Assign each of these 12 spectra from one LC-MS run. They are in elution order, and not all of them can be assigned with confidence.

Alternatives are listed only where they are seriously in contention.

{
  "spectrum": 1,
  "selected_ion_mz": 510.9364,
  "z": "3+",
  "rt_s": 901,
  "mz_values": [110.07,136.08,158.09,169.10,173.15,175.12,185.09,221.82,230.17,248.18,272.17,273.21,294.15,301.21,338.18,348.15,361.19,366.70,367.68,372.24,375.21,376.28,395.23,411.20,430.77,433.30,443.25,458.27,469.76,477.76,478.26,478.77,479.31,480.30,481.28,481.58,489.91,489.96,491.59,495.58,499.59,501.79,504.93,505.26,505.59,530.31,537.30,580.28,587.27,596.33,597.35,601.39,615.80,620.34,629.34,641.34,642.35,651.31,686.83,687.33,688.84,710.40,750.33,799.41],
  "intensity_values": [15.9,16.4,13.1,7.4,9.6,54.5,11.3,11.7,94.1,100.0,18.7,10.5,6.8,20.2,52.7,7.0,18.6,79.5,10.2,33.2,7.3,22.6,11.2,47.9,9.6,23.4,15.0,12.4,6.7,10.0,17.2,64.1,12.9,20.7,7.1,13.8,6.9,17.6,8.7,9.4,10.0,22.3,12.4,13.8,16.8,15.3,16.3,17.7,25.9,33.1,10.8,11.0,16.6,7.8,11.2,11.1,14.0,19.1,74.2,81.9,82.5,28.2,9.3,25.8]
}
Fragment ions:
376.28,y1+
433.30,y2+
710.40,y4+
580.28,y8++
615.80,y9++
301.21,b1+
372.24,b2+
597.35,b4+
530.31,y3-NH3+
273.21,a1+
505.26,prec-NH3+++
136.08,immonium Y
230.17,tag ion
505.59,prec-NH3+++ iso1
Match: (tmt)-AAPQSDYNGK(tmt), carrying a sodium ion in place of a proton (+21.982 Da) at an undetermined site - good, 90%
Species: Oceanidesulfovibrio marinus; Precursor neutral mass: 1529.787 Da

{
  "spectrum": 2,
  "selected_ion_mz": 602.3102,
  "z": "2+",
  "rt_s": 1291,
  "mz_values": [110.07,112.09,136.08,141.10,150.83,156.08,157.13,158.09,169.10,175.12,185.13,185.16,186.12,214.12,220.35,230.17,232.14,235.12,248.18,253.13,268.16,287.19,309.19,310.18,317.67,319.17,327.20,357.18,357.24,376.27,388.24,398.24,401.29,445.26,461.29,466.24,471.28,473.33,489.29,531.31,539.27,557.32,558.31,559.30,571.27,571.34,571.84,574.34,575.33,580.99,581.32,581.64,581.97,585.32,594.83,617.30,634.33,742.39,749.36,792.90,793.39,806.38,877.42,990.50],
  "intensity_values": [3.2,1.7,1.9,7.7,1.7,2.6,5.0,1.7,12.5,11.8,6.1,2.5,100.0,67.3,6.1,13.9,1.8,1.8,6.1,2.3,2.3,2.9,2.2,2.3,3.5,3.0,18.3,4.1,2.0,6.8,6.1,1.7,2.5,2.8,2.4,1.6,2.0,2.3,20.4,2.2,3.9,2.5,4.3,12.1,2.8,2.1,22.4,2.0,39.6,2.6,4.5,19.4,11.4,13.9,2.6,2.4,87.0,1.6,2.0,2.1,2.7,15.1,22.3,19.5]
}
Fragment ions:
175.12,y1+
232.14,y2+
319.17,y3+
466.24,y4+
634.33,y6+
317.67,y6++
749.36,y7+
806.38,y8+
877.42,y9+
990.50,y10+
214.12,b2+
327.20,b3+
398.24,b4+
158.09,y1-NH3+
617.30,y6-NH3+
309.19,b3-H2O+
310.18,b3-NH3+
186.12,a2+
141.10,internal PA-CO
157.13,internal IA-CO
169.10,internal PA
185.13,internal IA
357.18,internal IAGD
112.09,immonium R-NH3
Match: NVIAGDPAFSGR - firm, 99%
Molecular formula: C52H82N16O17; Calculated mass: 1202.6044 Da; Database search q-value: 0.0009; Species: Oceanidesulfovibrio marinus; Precursor neutral mass: 1202.606 Da; Residues the ladder does not order: N1-V2, P7-A8

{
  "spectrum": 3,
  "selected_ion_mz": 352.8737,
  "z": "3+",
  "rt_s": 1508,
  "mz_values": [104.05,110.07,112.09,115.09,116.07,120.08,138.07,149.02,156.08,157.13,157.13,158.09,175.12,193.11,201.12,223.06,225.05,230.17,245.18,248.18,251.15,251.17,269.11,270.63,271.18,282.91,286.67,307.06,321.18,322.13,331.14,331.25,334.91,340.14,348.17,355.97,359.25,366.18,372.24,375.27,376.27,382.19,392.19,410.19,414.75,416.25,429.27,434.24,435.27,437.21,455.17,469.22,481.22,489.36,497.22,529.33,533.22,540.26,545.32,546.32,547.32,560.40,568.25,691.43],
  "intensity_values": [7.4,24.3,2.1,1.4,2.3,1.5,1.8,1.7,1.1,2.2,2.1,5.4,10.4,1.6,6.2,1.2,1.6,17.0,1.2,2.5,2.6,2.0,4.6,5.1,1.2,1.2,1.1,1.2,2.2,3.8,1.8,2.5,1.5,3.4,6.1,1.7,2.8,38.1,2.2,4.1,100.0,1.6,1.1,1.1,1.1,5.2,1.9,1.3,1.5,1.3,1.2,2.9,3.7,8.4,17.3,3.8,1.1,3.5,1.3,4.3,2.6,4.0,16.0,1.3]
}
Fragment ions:
376.27,y1+
489.36,y2+
245.18,y2++
560.40,y3+
691.43,y4+
414.75,y5++
366.18,b3+
497.22,b4+
568.25,b5+
359.25,y1-NH3+
348.17,b3-H2O+
201.12,a2+
469.22,a4+
540.26,a5+
251.15,internal LH
269.11,internal HM
340.14,internal HMA
382.19,internal LHM
104.05,immonium M
110.07,immonium H
230.17,tag ion
Match: DLHMAIK(tmt) - good, 95%
Molecular formula: C44[13C]4H82N11[15N]O12S; Calculated mass: 1055.6000 Da; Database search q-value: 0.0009; Precursor neutral mass: 1055.599 Da; Residues the ladder does not order: D1-L2

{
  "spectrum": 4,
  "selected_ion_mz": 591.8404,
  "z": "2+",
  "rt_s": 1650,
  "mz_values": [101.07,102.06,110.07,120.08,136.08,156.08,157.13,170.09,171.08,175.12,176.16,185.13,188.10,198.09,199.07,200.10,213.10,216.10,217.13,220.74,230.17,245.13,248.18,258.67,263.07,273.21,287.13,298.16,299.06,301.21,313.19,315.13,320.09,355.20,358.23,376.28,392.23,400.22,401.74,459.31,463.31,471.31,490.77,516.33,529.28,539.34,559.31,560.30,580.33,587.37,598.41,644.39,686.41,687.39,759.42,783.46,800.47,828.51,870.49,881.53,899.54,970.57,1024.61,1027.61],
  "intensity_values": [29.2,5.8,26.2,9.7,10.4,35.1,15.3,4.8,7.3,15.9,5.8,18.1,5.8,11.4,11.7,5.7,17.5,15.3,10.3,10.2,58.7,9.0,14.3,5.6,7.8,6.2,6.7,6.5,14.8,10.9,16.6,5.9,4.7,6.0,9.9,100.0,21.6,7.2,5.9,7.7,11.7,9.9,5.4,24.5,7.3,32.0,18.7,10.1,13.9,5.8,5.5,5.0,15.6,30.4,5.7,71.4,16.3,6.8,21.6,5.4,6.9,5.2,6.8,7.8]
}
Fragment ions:
156.08,y1+
213.10,y2+
301.21,b1+
598.41,b4+
828.51,b6+
899.54,b7+
970.57,b8+
1027.61,b9+
881.53,b7-H2O+
273.21,a1+
102.06,immonium E
110.07,immonium H
230.17,tag ion
Match: (tmt)-ALLATEAAGH - fair, 70%
Precursor neutral mass: 1181.666 Da

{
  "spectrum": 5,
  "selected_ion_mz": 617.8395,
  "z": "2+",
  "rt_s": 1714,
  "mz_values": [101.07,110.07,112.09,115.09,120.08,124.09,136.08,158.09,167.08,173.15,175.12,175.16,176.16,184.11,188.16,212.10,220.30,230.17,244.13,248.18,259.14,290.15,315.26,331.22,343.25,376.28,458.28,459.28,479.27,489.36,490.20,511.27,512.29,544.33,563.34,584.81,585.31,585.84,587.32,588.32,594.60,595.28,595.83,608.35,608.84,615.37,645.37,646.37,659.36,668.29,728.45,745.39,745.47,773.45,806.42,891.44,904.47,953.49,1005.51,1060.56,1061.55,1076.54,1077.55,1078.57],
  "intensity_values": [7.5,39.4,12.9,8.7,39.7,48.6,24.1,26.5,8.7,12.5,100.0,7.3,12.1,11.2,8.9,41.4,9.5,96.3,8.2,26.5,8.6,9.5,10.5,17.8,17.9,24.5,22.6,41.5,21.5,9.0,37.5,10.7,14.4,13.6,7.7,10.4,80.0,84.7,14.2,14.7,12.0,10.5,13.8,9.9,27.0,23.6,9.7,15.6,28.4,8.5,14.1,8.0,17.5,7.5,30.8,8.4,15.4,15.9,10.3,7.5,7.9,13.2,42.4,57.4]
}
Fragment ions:
175.12,y1+
904.47,y9+
331.22,b1+
544.33,b4+
615.37,b5+
728.45,b6+
1060.56,b9+
158.09,y1-NH3+
490.20,y4-NH3+
608.84,prec-H2O++
112.09,immonium R-NH3
230.17,tag ion
Match: (tmt)-TGGVALW(diox)GGR - good, 85%
Molecular formula: C51[13C]4H88N15[15N]O16; Calculated mass: 1233.6669 Da; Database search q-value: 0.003; Species: Oceanidesulfovibrio marinus; Precursor neutral mass: 1233.664 Da; Residues the ladder does not order: G2-V4, W7-G9

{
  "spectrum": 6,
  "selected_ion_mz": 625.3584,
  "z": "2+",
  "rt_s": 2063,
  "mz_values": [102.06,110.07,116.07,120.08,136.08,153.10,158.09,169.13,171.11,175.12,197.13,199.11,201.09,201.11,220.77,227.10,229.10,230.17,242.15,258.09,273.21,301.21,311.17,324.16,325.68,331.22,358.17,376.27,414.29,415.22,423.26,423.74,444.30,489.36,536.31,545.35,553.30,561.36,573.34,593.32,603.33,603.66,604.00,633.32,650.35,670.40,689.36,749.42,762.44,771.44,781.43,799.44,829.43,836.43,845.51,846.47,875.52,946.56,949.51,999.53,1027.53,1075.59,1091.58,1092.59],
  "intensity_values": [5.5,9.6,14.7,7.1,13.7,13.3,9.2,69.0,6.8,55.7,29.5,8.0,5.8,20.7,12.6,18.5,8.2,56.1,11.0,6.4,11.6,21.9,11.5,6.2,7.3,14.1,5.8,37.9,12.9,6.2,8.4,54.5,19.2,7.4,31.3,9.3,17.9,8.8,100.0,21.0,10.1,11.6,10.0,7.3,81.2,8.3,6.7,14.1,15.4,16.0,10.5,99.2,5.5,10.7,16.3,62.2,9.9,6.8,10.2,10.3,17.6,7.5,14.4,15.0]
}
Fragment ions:
175.12,y1+
689.36,y7+
836.43,y8+
949.51,y9+
301.21,b1+
414.29,b2+
561.36,b3+
762.44,b6+
875.52,b7+
946.56,b8+
1075.59,b9+
158.09,y1-NH3+
358.17,y3-NH3+
273.21,a1+
102.06,immonium E
120.08,immonium F
230.17,tag ion
Match: (tmt)-ALFSGGIAER - firm, 99%
Molecular formula: C53[13C]4H93N14[15N]O16; Calculated mass: 1248.7029 Da; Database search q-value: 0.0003; Precursor neutral mass: 1248.702 Da; Residues the ladder does not order: S4-G6

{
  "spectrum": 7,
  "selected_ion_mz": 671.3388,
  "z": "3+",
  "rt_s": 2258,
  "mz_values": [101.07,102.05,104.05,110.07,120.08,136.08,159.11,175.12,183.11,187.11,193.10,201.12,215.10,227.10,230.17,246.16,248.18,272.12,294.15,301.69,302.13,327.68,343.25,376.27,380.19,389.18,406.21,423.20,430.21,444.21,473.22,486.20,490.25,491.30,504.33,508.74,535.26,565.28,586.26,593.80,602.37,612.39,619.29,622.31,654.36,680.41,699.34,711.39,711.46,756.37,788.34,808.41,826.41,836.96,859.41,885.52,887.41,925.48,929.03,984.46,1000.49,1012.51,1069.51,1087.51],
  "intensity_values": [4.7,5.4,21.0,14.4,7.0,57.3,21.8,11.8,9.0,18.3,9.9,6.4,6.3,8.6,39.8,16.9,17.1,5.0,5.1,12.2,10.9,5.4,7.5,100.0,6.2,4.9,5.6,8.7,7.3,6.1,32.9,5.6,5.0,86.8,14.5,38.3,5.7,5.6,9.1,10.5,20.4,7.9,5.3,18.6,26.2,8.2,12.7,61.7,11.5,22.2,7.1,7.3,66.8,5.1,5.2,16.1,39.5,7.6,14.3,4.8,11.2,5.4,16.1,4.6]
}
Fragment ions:
376.27,y1+
491.30,y2+
246.16,y2++
654.36,y3+
327.68,y3++
711.39,y4+
826.41,y5+
925.48,y6+
1012.51,y7+
294.15,b3+
423.20,b4+
586.26,b5+
699.34,b6+
756.37,b7+
887.41,b8+
444.21,b8++
1000.49,b9+
1087.51,b10+
593.80,b11++
808.41,y5-H2O+
1069.51,b10-H2O+
535.26,b10-H2O++
859.41,a8+
159.11,internal SV-CO
183.11,internal LS-H2O
187.11,internal SV
201.12,internal LS
215.10,internal VD
272.12,internal VDG
302.13,internal SVD
102.05,immonium E
104.05,immonium M
110.07,immonium H
136.08,immonium Y
230.17,tag ion
Match: VGHEYLGMLSVDGYDK(tmt) - firm, 99%
Molecular formula: C87[13C]4H139N20[15N]O28S; Calculated mass: 2010.9924 Da; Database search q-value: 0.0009; Species: Oceanidesulfovibrio marinus; Precursor neutral mass: 2010.995 Da; Residues the ladder does not order: V1-H3

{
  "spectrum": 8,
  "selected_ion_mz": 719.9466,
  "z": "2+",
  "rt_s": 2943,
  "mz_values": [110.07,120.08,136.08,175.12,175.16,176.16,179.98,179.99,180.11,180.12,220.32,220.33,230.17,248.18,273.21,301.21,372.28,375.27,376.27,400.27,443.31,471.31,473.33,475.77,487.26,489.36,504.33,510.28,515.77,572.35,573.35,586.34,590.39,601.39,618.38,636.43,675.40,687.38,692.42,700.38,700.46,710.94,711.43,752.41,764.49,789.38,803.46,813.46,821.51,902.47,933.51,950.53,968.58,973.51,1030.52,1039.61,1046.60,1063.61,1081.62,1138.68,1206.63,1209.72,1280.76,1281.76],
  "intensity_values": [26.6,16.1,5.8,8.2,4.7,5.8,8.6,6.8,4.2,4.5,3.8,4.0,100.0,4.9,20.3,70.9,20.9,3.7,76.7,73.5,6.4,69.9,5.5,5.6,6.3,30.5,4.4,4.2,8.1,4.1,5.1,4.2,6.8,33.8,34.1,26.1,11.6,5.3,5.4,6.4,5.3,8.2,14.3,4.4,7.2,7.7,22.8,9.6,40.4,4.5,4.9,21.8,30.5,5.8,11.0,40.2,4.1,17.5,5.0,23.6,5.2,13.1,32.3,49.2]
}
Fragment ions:
376.27,y1+
489.36,y2+
636.43,y3+
764.49,y4+
821.51,y5+
968.58,y6+
1039.61,y7+
1138.68,y8+
301.21,b1+
400.27,b2+
471.31,b3+
618.38,b4+
675.40,b5+
803.46,b6+
950.53,b7+
1063.61,b8+
273.21,a1+
372.28,a2+
443.31,a3+
590.39,a4+
710.94,prec-H2O++
711.43,prec-NH3++
120.08,immonium F
230.17,tag ion
Match: (tmt)-AVAFGQFLK(tmt) - firm, 99%
Molecular formula: C64[13C]8H113N13[15N]2O15; Calculated mass: 1437.8750 Da; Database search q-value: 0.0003; Species: Oceanidesulfovibrio marinus; Precursor neutral mass: 1437.879 Da; Residues the ladder does not order: none

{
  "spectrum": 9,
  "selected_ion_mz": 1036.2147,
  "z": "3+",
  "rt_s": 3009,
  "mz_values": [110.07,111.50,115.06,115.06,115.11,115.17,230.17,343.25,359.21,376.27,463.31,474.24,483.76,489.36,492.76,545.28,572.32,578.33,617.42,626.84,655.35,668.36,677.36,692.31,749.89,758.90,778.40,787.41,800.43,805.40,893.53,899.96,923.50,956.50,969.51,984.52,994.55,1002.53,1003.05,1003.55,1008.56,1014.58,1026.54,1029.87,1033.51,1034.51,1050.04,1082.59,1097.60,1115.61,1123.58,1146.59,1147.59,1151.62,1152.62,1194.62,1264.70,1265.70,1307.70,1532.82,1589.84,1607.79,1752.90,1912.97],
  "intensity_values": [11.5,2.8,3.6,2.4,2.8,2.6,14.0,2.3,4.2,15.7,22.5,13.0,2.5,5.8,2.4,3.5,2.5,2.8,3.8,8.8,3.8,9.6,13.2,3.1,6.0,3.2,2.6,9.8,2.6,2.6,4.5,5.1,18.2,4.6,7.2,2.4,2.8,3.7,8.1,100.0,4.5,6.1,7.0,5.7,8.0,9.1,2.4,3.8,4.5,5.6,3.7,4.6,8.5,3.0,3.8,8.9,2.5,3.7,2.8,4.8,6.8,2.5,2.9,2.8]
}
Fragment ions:
376.27,y1+
489.36,y2+
617.42,y3+
893.53,y5+
1008.56,y6+
1123.58,y7+
1194.62,y8+
1307.70,y9+
1532.82,y11+
1589.84,y12+
1752.90,y13+
572.32,b3+
800.43,b5+
1002.53,b7+
1115.61,b8+
626.84,b9++
677.36,b10++
758.90,b11++
787.41,b12++
899.96,b14++
956.50,b15++
984.52,b7-H2O+
1097.60,b8-H2O+
668.36,b10-H2O++
749.89,b11-H2O++
778.40,b12-H2O++
1029.87,prec-H2O+++
110.07,immonium H
230.17,tag ion
Match: (tmt)-NEVVETTLHTYGPQIADDFEQIK(tmt) selected as M+1 - firm, 99%
Molecular formula: C133[13C]8H219N31[15N]2O45; Calculated mass: 3104.6072 Da; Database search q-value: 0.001; Precursor neutral mass: 3105.622 Da (M+1 peak); Residues the ladder does not order: N1-V3, V4-E5, P13-Q14, F19-E20

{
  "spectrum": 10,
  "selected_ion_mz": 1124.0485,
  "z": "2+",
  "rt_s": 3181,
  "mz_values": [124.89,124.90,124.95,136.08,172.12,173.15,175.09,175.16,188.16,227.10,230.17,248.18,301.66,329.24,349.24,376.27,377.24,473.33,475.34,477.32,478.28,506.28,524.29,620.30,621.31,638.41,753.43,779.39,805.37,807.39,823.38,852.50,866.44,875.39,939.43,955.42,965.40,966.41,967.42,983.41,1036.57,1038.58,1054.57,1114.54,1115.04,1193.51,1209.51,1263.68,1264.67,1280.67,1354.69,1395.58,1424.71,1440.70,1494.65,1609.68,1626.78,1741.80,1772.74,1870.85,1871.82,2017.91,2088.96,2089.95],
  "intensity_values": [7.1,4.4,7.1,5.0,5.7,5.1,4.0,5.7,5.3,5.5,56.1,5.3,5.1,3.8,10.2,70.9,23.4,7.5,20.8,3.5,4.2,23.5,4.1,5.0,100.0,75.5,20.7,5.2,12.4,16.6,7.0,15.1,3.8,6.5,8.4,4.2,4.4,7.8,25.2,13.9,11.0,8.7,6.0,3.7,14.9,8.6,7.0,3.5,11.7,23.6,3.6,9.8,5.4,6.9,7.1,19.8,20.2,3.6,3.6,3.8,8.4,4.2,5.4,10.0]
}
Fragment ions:
376.27,y1+
475.34,y2+
638.41,y3+
753.43,y4+
852.50,y5+
1054.57,y6+
1280.67,y8+
1440.70,y9+
1626.78,y10+
1741.80,y11+
1870.85,y12+
377.24,b1+
506.28,b2+
621.31,b3+
807.39,b4+
967.42,b5+
1193.51,b7+
1395.58,b8+
1494.65,b9+
1609.68,b10+
1772.74,b11+
1871.82,b12+
1036.57,y6-H2O+
349.24,a1+
478.28,a2+
779.39,a4+
939.43,a5+
1115.04,prec-H2O++
227.10,internal PE
136.08,immonium Y
230.17,tag ion
Match: (tmt)-FEDWC(cam)PEW(ox)VDYVK(tmt) - tentative, 60%; (tmt)-FEDW(ox)C(cam)PEWVDYVK(tmt) - speculative, 10%
Same sequence; the site is what is uncertain.
Precursor neutral mass: 2246.082 Da

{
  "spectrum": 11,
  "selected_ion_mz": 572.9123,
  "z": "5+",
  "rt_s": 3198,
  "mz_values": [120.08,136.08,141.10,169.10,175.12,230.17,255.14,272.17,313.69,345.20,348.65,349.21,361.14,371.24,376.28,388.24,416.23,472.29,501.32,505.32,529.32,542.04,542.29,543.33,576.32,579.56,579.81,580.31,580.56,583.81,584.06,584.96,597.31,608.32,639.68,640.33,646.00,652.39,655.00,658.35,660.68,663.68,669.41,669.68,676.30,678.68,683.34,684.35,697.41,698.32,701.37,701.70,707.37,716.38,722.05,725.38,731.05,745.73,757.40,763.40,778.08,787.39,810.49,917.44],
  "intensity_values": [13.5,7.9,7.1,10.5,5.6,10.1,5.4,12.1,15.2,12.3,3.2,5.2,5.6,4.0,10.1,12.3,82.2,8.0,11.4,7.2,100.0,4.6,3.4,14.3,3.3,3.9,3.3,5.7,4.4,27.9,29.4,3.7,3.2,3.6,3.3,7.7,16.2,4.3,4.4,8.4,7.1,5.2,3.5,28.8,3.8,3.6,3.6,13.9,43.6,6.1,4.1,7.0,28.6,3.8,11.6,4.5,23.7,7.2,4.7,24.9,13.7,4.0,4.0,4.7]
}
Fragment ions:
175.12,y1+
272.17,y2+
371.24,y3+
472.29,y4+
543.33,y5+
658.35,y6+
698.32,y12++
584.96,y13+++
660.68,y15+++
684.35,y16+++
722.05,y17+++
745.73,y18+++
778.08,y19+++
345.20,b1+
416.23,b2+
529.32,b3+
697.41,b5+
810.49,b6+
255.14,y2-NH3+
388.24,a2+
501.32,a3+
669.41,a5+
141.10,internal PA-CO
169.10,internal PA
230.17,tag ion
Match: (tmt)-DALPALANLK(tmt)PTC(cam)VLEDATVPR with a calcium ion in place of two protons (+37.947 Da) (unlocalised) - good, 90%
Species: Oceanidesulfovibrio marinus; Precursor neutral mass: 2859.525 Da

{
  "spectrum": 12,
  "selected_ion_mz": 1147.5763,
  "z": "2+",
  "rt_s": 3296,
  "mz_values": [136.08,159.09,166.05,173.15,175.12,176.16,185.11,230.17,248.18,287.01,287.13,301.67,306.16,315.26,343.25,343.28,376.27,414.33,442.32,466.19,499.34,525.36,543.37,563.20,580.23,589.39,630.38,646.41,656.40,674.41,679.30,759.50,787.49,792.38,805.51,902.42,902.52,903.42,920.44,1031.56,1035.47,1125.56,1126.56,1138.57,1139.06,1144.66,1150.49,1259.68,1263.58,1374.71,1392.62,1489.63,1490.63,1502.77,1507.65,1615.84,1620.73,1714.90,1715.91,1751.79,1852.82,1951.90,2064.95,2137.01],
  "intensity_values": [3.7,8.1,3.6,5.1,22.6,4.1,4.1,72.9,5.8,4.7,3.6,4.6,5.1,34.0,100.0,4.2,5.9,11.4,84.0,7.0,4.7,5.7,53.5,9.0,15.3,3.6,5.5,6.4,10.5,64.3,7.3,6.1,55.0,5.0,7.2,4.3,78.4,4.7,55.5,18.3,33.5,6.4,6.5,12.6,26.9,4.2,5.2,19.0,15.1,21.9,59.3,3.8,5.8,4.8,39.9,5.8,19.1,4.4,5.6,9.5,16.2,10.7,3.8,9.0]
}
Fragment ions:
175.12,y1+
306.16,y2+
466.19,y3+
580.23,y4+
679.30,y5+
792.38,y6+
920.44,y7+
1035.47,y8+
1150.49,y9+
1263.58,y10+
1392.62,y11+
1507.65,y12+
1620.73,y13+
1751.79,y14+
1852.82,y15+
1951.90,y16+
343.25,b1+
442.32,b2+
543.37,b3+
674.41,b4+
787.49,b5+
902.52,b6+
1031.56,b7+
1144.66,b8+
1259.68,b9+
1374.71,b10+
1502.77,b11+
1615.84,b12+
1714.90,b13+
563.20,y4-NH3+
903.42,y7-NH3+
1489.63,y12-H2O+
1490.63,y12-NH3+
525.36,b3-H2O+
656.40,b4-H2O+
315.26,a1+
414.33,a2+
646.41,a4+
759.50,a5+
1138.57,prec-H2O++
1139.06,prec-NH3++
230.17,tag ion
1715.91,b13+ iso1
Match: (tmt)-LVTMLN(deam)ELDDQLVNC(cam)MR - firm, 99%
Molecular formula: C93[13C]4H165N24[15N]O32S3; Calculated mass: 2293.1319 Da; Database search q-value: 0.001; Species: Oceanidesulfovibrio marinus; Precursor neutral mass: 2293.138 Da; Residues the ladder does not order: none

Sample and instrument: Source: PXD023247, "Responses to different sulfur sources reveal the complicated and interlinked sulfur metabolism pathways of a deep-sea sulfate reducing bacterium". In terms of species, the sample is from Oceanidesulfovibrio marinus. Recorded for this sample: run type: fraction series; strain: CS1; material: cells. Proteolysis was carried out with trypsin. The instrument in this experiment was Q Exactive Plus; ions were fragmented by HCD.